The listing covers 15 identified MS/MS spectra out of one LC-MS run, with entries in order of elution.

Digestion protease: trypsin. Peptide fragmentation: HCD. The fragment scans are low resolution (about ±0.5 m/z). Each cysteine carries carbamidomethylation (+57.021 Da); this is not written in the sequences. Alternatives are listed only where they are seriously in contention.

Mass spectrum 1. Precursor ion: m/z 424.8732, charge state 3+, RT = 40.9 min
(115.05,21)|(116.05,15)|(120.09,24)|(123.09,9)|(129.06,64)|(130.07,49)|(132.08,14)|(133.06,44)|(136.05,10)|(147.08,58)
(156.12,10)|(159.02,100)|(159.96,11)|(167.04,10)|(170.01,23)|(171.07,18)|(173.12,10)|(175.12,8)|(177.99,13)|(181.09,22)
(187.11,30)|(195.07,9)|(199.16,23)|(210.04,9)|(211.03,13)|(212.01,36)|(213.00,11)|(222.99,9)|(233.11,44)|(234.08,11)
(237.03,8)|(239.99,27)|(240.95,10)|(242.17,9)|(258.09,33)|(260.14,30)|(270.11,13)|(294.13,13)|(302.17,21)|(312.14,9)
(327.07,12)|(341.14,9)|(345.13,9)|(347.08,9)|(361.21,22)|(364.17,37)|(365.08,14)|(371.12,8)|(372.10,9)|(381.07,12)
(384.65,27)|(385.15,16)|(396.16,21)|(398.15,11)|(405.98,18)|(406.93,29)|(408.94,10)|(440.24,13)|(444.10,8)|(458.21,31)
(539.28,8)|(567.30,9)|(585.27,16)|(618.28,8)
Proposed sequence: EQWPNCPTIK, near certain, 98%
Calculated monoisotopic mass: 1271.5969 Da; Precursor error: +0.7 ppm
Peak assignments:
129.06  y(1)-H2O
147.08  y(1)
159.02  immonium W
258.09  b(2)
260.14  y(2)
361.21  y(3)
440.24  y(4)-H2O
444.10  b(3)
458.21  y(4)
618.28  y(5)

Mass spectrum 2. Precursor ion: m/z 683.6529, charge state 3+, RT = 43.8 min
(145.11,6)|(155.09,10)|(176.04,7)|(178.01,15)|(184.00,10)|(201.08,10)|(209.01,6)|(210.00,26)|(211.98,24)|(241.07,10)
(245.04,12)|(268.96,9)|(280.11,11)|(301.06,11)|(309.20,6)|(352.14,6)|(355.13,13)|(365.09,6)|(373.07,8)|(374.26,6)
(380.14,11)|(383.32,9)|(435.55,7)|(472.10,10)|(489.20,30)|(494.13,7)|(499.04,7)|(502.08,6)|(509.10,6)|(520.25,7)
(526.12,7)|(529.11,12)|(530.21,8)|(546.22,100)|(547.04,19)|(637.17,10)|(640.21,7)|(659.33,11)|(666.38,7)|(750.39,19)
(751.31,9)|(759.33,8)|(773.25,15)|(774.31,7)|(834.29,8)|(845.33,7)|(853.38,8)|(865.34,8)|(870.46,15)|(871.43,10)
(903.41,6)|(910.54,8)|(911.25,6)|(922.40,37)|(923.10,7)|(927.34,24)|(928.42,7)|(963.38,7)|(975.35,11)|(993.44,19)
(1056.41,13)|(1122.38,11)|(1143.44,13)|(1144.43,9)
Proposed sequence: APGPGAEGLDGAEGPNLGPCGR, near certain, 99%
Calculated monoisotopic mass: 2047.9382 Da; Precursor error: -0.6 ppm
Peak assignments:
352.14  a(5)
380.14  b(5)
472.10  y(4)-NH3
489.20  y(4)
529.11  y(5)-NH3 or y(10)^2
546.22  y(5)
547.04  y(5)+i
637.17  b(8)
659.33  y(6)
750.39  b(9)
751.31  b(9)+i
773.25  y(7)
774.31  y(7)+i
853.38  y(8)-NH3
865.34  b(10)
870.46  y(8)
871.43  y(8)+i
903.41  y(19)-H2O^2
922.40  b(11)
927.34  y(9)
928.42  y(9)+i
993.44  b(12)
1056.41  y(10)
1122.38  b(13)

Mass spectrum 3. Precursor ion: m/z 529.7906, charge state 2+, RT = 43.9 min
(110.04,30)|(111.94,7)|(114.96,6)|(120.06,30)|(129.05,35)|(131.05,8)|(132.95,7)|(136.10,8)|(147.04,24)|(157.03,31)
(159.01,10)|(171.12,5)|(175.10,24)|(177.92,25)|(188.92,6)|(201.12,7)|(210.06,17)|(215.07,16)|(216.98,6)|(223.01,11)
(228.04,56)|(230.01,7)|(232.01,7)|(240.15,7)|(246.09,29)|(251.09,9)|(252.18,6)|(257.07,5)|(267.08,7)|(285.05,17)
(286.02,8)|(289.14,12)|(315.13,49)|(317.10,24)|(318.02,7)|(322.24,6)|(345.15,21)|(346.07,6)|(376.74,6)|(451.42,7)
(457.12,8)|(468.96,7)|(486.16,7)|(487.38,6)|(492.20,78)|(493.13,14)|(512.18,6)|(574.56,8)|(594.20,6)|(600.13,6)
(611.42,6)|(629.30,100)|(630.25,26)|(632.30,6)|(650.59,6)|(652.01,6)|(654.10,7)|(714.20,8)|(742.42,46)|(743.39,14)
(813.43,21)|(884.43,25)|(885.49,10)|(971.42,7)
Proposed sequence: SSAALHFLGR, near certain, 99%
Calculated monoisotopic mass: 1057.5669 Da; Precursor error: -0.2 ppm
Peak assignments:
110.04  immonium H
120.06  immonium F
147.04  a(2)
157.03  b(2)-H2O or y(1)-H2O
175.10  y(1) or b(2)
215.07  y(2)-NH3
228.04  b(3)-H2O
232.01  y(2)
246.09  b(3)
289.14  a(4)
315.13  y(5)^2
317.10  b(4)
345.15  y(3)
492.20  y(4)
493.13  y(4)+i
629.30  y(5)
630.25  y(5)+i
714.20  b(7)
742.42  y(6)
743.39  y(6)+i
813.43  y(7)
884.43  y(8) or b(9)
971.42  y(9)

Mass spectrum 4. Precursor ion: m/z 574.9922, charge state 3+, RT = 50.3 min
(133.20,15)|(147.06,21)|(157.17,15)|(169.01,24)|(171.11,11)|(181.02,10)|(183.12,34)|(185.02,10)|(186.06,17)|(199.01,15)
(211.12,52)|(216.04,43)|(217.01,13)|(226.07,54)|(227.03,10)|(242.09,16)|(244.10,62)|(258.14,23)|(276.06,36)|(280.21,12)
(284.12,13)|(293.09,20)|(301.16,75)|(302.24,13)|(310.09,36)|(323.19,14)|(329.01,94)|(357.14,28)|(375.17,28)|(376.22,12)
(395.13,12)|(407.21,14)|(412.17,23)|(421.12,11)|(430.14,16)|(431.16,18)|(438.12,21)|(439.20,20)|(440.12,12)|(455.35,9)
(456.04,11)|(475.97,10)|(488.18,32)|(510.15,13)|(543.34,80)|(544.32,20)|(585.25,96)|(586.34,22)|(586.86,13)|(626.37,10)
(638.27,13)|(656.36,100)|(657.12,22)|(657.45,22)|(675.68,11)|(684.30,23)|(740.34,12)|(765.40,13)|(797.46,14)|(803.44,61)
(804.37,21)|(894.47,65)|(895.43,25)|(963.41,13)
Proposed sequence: NELQTDKPIVPLVEK, near certain, 99%
Calculated monoisotopic mass: 1721.9564 Da; Precursor error: -0.9 ppm
Peak assignments:
147.06  y(1)
216.04  a(2)
244.10  b(2)
276.06  y(2)
293.09  y(5)^2
329.01  a(3)
357.14  b(3)
375.17  y(3)
488.18  y(4)
585.25  y(5)
586.34  y(5)+i
684.30  y(6)
740.34  y(13)^2
797.46  y(7)
894.47  y(8)
895.43  y(8)+i

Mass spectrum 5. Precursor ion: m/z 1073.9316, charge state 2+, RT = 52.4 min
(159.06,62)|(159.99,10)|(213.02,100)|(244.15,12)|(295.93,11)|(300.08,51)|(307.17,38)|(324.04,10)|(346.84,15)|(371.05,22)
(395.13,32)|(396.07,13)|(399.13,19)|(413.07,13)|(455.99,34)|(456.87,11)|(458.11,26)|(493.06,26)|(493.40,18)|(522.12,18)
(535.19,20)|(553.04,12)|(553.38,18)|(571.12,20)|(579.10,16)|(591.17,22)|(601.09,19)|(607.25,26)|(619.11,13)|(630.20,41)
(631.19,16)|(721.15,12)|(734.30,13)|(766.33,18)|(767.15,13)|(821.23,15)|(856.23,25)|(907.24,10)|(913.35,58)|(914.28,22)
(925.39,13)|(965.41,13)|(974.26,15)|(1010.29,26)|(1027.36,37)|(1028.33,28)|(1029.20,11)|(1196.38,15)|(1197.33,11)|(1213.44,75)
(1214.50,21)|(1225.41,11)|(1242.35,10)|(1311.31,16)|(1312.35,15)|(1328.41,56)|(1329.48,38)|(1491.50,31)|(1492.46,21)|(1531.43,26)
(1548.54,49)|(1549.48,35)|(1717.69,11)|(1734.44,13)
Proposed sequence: [+42.0106]-ASPDWGYDGENGPEHWCK, near certain, 99%
Calculated monoisotopic mass: 2145.8487 Da; Precursor error: -0.0 ppm
Peak assignments:
159.06  immonium W
307.17  y(2)
395.13  b(4)-H2O
413.07  b(4)
493.06  y(3)
571.12  a(5)
607.25  y(10)^2
630.20  y(4)
631.19  y(4)+i
856.23  y(6)
913.35  y(7)
914.28  y(7)+i
925.39  y(15)^2
1010.29  y(8)-NH3
1027.36  y(8)
1028.33  y(8)+i
1196.38  y(10)-NH3
1197.33  y(10)-NH3+i
1213.44  y(10)
1214.50  y(10)+i
1328.41  y(11)
1329.48  y(11)+i
1491.50  y(12)
1492.46  y(12)+i
1531.43  y(13)-NH3
1548.54  y(13)
1549.48  y(13)+i
1717.69  y(14)-NH3

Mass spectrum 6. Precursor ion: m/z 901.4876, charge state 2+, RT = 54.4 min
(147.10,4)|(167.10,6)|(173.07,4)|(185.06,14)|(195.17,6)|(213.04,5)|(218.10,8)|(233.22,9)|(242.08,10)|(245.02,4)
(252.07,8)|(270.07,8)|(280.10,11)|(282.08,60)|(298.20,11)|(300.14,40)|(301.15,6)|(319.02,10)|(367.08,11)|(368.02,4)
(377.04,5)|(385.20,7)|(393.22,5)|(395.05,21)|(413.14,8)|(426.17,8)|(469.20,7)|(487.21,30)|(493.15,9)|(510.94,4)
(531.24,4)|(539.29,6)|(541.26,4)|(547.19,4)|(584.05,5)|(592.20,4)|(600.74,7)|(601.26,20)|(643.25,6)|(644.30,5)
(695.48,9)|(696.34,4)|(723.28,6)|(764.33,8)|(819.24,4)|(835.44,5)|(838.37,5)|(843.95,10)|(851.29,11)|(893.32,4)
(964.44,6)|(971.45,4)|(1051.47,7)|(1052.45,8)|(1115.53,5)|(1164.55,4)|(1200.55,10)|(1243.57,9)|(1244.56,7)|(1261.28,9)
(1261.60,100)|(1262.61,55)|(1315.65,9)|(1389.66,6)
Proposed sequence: DPSLKPLSISYNPATAK, near certain, 99%
Calculated monoisotopic mass: 1800.9622 Da; Precursor error: -0.8 ppm
Peak assignments:
147.10  y(1)
185.06  a(2)
213.04  b(2)
218.10  y(2)
282.08  b(3)-H2O
300.14  b(3)
319.02  y(3)
385.20  a(4)
395.05  b(4)-H2O
413.14  b(4)
426.17  y(8)^2
469.20  y(5)-H2O
487.21  y(5)
541.26  b(5)
601.26  y(6)
695.48  y(13)^2
723.28  a(7)
764.33  y(7)
838.37  b(8)
843.95  y(16)^2
851.29  y(8)
964.44  y(9)
1051.47  y(10)
1164.55  y(11)
1243.57  y(12)-H2O
1261.60  y(12)
1262.61  y(12)+i
1315.65  b(12)
1389.66  y(13)

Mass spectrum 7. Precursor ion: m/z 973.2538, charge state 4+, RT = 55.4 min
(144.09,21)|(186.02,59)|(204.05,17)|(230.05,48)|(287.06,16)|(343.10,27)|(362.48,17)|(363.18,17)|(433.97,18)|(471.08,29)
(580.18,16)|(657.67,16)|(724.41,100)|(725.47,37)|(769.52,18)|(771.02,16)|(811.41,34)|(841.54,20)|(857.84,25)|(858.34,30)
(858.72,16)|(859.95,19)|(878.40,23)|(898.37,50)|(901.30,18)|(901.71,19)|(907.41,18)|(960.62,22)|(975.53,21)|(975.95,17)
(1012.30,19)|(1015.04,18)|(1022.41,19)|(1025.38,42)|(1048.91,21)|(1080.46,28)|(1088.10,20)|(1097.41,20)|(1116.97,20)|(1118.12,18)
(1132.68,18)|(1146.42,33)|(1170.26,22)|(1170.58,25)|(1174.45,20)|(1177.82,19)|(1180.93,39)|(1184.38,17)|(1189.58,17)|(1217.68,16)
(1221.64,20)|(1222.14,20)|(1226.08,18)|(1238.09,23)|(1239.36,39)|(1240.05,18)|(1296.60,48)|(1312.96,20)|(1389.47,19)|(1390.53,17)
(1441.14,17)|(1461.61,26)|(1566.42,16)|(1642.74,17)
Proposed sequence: ITGKPIKLTQVEHRIGFEWNEDGAGTNSSPGVQPAR, very likely, 90%
Calculated monoisotopic mass: 3888.9871 Da; Precursor error: -0.3 ppm
Peak assignments:
343.10  y(3)
471.08  y(4)
724.41  y(7)
725.47  y(7)+i
811.41  y(8)
857.84  b(15)^2
898.37  y(9)
1012.30  y(10)
1080.46  b(10)
1170.58  y(12)
1174.45  b(20)^2
1226.08  y(34)^3
1239.36  b(21)^2 or b(35)^3
1296.60  b(22)^2
1389.47  b(25)^2

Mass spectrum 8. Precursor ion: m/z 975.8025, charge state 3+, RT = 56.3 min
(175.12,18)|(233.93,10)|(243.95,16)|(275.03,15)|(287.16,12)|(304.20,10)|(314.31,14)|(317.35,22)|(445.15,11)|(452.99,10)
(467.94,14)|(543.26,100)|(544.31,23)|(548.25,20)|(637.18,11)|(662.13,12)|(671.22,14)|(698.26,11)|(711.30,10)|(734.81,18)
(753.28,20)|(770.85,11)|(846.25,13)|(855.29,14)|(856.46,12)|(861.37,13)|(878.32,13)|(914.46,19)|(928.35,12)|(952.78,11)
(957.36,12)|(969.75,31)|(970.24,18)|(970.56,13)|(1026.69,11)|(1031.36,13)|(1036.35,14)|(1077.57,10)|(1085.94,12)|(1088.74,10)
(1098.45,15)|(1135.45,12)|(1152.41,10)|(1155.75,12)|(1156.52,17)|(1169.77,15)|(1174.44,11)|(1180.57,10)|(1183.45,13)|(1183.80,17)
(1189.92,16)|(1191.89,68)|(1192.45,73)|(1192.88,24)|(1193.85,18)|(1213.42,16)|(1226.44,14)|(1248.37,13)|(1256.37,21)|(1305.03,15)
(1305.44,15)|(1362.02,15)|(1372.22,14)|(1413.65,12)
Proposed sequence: FREDAHVLYSSEAFPTNFRDPEAAR, very likely, 90%
Calculated monoisotopic mass: 2924.3842 Da; Precursor error: +0.5 ppm
Peak assignments:
175.12  y(1)
287.16  b(2)-NH3
304.20  b(2)
543.26  y(5)
544.31  y(5)+i
548.25  b(4)
753.28  b(13)^2
855.29  b(7)
969.75  parent-H2O^3
1189.92  y(21)^2
1192.45  b(20)^2
1305.03  b(22)^2

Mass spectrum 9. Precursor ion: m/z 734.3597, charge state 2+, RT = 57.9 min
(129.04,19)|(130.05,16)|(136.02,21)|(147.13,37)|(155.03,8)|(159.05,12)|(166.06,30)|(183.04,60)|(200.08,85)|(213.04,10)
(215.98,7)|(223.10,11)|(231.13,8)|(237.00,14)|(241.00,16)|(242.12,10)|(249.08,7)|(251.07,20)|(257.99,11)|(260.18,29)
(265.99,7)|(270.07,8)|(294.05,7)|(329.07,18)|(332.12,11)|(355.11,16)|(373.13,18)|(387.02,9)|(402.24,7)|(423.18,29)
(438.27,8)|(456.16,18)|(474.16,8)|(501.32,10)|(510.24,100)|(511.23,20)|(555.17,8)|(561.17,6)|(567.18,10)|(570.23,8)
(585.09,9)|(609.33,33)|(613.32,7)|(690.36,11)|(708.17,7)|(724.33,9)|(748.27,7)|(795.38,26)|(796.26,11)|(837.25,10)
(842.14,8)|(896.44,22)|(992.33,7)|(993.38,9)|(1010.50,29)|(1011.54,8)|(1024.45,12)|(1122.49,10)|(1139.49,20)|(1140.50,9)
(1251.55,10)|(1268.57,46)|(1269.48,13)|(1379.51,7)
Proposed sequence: AQEENTWVSYLK, near certain, 99%
Calculated monoisotopic mass: 1466.7042 Da; Precursor error: +0.5 ppm
Peak assignments:
129.04  y(1)-H2O
136.02  immonium Y
147.13  y(1)
159.05  immonium W
183.04  b(2)-NH3
200.08  b(2)
260.18  y(2)
329.07  b(3)
423.18  y(3)
510.24  y(4)
511.23  y(4)+i
555.17  b(5)-NH3
561.17  y(9)-H2O^2
570.23  y(9)^2
609.33  y(5)
795.38  y(6)
796.26  y(6)+i
896.44  y(7)
992.33  y(8)-H2O
1010.50  y(8)
1011.54  y(8)+i
1122.49  y(9)-NH3
1139.49  y(9)
1140.50  y(9)+i
1251.55  y(10)-NH3
1268.57  y(10)
1269.48  y(10)+i
1379.51  y(11)-NH3

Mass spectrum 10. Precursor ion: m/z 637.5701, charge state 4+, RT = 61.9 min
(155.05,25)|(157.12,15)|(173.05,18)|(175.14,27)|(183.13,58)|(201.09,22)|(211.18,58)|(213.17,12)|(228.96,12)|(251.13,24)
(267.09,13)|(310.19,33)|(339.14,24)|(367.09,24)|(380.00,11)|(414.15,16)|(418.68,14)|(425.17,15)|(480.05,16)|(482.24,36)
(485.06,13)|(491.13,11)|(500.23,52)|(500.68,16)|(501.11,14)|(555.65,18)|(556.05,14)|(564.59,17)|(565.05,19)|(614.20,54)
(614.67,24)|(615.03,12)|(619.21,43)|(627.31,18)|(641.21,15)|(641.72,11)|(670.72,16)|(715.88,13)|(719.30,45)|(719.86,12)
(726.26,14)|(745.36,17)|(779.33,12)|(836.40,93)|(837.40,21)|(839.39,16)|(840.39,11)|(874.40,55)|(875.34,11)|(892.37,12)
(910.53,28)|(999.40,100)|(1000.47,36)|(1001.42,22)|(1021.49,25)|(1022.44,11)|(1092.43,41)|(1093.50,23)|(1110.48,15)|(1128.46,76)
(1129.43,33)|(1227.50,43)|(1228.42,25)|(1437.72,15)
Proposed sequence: EAAIQLHEFAPLVEYGCHGHLR, near certain, 99%
Calculated monoisotopic mass: 2546.2489 Da; Precursor error: +1.0 ppm
Peak assignments:
157.12  y(1)-H2O
173.05  a(2)
175.14  y(1)
183.13  b(2)-H2O
201.09  b(2)
213.17  y(3)^2
310.19  y(5)^2
367.09  b(4)-H2O
418.68  y(7)^2
425.17  y(3)
480.05  y(12)^3
482.24  y(4)
500.23  y(8)^2
556.05  b(10)^2
614.20  y(10)^2
619.21  y(5)
670.72  y(11)^2
719.30  y(12)^2
745.36  b(7)-H2O
779.33  y(6)
836.40  y(7)
837.40  y(7)+i
874.40  b(8)-H2O
875.34  b(8)-H2O+i
892.37  b(8)
999.40  y(8)
1000.47  y(8)+i
1021.49  b(9)-H2O
1092.43  b(10)-H2O
1110.48  b(10)
1128.46  y(9)
1129.43  y(9)+i
1227.50  y(10)
1228.42  y(10)+i
1437.72  y(12)

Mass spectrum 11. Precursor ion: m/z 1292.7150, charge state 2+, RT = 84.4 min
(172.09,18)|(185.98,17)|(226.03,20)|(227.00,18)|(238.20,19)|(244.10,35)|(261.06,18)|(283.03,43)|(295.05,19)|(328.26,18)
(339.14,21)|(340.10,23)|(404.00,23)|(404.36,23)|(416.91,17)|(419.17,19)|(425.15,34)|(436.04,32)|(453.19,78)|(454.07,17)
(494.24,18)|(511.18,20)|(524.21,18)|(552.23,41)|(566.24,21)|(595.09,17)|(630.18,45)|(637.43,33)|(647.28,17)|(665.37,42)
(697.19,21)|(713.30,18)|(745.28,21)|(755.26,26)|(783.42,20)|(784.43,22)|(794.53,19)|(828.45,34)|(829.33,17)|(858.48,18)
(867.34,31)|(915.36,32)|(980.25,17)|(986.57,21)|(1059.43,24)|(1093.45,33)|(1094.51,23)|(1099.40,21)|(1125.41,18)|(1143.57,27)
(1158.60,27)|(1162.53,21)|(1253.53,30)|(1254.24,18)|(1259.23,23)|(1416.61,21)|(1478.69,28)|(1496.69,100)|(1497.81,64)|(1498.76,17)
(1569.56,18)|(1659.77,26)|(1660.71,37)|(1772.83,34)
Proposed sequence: FLPGQGLVLYPQIGDKLDIICPK, near certain, 99%
Calculated monoisotopic mass: 2583.4135 Da; Precursor error: +0.8 ppm
Peak assignments:
226.03  y(2)-H2O
244.10  y(2)
261.06  b(2)
340.10  b(3)-H2O
404.00  y(3)
630.18  y(5)
713.30  b(7)
745.28  y(6)
784.43  a(8)
858.48  y(7)
986.57  y(8)
1158.60  y(10)
1253.53  y(11)-H2O
1478.69  y(13)-H2O
1496.69  y(13)
1497.81  y(13)+i
1659.77  y(14)
1772.83  y(15)

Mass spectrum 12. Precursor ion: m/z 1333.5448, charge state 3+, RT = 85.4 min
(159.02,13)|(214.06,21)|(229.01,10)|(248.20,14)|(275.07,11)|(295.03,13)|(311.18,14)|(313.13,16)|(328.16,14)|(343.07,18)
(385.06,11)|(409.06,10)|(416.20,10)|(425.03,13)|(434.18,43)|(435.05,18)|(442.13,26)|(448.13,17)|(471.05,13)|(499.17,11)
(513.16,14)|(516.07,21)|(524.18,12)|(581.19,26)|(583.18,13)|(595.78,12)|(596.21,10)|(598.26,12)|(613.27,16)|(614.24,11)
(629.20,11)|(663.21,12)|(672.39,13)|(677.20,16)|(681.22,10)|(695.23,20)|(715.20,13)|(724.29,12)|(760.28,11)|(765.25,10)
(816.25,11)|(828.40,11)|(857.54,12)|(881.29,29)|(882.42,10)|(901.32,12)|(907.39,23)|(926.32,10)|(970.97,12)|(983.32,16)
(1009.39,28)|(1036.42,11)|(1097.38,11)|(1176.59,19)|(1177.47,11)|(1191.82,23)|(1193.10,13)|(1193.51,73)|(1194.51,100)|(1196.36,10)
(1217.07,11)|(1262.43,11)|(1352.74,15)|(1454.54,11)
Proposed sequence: VNVEVSAEDMLTCCGSECGDGCNGGFPSGAWNFWTK, very likely, 90%
Calculated monoisotopic mass: 3997.6110 Da; Precursor error: +0.4 ppm
Peak assignments:
159.02  immonium W
214.06  b(2)
248.20  y(2)
295.03  b(3)-H2O
313.13  b(3)
416.20  y(3)-H2O
434.18  y(3)
442.13  b(4)
524.18  b(5)-NH3
581.19  y(4)
695.23  y(5)
828.40  b(8)
881.29  y(6)
882.42  y(6)+i
926.32  b(9)-NH3
1009.39  y(8)
1193.51  y(10)
1454.54  y(13)

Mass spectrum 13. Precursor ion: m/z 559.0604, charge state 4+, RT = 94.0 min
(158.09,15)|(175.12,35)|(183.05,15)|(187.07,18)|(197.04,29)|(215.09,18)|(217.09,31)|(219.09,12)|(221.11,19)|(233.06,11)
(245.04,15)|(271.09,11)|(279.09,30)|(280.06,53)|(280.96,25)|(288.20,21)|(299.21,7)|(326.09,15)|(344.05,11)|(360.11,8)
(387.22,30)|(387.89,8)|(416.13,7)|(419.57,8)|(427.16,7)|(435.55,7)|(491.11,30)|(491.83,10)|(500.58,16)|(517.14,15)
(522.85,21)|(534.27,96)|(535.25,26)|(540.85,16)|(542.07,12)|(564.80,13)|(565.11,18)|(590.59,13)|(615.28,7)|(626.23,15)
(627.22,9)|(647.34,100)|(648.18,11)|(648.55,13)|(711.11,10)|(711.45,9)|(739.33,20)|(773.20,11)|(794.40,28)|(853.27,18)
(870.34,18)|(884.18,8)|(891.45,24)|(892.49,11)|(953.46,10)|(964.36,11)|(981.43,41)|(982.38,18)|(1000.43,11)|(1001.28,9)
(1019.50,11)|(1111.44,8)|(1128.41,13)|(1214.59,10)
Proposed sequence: LTFPLDYHLNQPFIFVLR, very likely, 85% / LTFPLDYHLNQPFLFVLR, long shot, 15%
The sequence fits with Ile and with Leu.
Calculated monoisotopic mass: 2232.2095 Da; Precursor error: +1.3 ppm
Peak assignments for the leading candidate:
175.12  y(1)
187.07  a(2)
197.04  b(2)-H2O
215.09  b(2)
271.09  y(2)-NH3
288.20  y(2)
344.05  b(3)-H2O or b(6)^2
387.22  y(3)
534.27  y(4)
535.25  y(4)+i
647.34  y(5)
648.18  y(5)+i
711.45  b(12)-H2O^2
794.40  y(6)
891.45  y(7)
892.49  y(7)+i
1019.50  y(8)
1214.59  b(10)

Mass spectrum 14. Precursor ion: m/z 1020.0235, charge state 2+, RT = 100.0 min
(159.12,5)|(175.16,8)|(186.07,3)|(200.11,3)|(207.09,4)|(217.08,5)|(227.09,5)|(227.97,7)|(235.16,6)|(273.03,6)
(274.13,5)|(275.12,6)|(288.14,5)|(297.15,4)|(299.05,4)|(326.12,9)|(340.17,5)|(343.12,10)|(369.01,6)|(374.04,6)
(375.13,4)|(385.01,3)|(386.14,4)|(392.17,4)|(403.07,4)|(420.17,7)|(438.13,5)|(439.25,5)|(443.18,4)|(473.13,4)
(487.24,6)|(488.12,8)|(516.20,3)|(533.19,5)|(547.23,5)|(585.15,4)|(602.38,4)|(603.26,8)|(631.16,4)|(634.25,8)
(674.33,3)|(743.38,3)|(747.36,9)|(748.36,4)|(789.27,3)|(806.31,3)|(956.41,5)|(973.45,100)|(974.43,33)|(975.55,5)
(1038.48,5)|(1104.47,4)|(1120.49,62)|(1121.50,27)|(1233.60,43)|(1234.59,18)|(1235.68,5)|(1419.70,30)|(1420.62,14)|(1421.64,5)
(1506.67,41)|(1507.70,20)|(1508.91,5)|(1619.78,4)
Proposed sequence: FSANLSWLFPELSGFPAR, near certain, 99%
Calculated monoisotopic mass: 2038.0312 Da; Precursor error: +0.6 ppm
Peak assignments:
159.12  immonium W
175.16  y(1)
207.09  a(2)
217.08  b(2)-H2O
235.16  b(2)
288.14  b(3)-H2O
326.12  y(3)-NH3
343.12  y(3)
392.17  a(4)
403.07  b(4)-NH3
420.17  b(4)
473.13  y(4)-NH3
487.24  y(9)^2
516.20  b(5)-NH3
533.19  b(5)
547.23  y(5)
602.38  b(6)-H2O
603.26  b(6)-NH3
634.25  y(6)
747.36  y(7)
748.36  y(7)+i
789.27  b(7)-NH3
806.31  b(7)
956.41  y(9)-NH3
973.45  y(9)
974.43  y(9)+i
1038.48  a(9)
1120.49  y(10)
1121.50  y(10)+i
1233.60  y(11)
1234.59  y(11)+i
1419.70  y(12)
1420.62  y(12)+i
1506.67  y(13)
1507.70  y(13)+i
1619.78  y(14)

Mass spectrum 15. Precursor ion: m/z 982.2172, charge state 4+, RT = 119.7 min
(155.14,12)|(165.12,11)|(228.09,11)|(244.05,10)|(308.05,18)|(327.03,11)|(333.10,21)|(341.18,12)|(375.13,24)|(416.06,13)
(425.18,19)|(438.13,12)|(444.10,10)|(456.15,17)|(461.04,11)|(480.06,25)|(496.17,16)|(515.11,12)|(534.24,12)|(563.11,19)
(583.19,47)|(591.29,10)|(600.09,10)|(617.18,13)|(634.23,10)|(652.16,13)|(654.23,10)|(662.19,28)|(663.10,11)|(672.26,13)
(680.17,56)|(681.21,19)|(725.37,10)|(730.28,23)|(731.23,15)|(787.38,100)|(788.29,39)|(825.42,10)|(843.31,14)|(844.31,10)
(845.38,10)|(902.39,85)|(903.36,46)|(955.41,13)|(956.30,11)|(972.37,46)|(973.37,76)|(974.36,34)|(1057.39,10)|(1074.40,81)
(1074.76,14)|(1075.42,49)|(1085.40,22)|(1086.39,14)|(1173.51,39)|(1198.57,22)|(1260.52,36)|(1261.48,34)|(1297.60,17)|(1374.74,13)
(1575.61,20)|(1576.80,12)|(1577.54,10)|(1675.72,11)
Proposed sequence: FCGDTVPGSITSEGNELLVQFVSDLSVTADGFSASYR, very likely, 90%
Calculated monoisotopic mass: 3924.8364 Da; Precursor error: +0.8 ppm
Peak assignments:
308.05  b(2)
425.18  y(3)
480.06  b(4)
496.17  y(4)
563.11  b(5)-H2O
583.19  y(5)
652.16  a(6)
662.19  b(6)-H2O
663.10  b(6)-H2O+i
680.17  b(6)
681.21  b(6)+i
730.28  y(6)
787.38  y(7)
788.29  y(7)+i
902.39  y(8)
903.36  y(8)+i
955.41  y(9)-H2O
973.37  y(9)
974.36  y(9)+i
1057.39  y(10)-NH3
1074.40  y(10)
1173.51  y(11)
1260.52  y(12)
1261.48  y(12)+i
1575.61  y(15)
1576.80  y(15)+i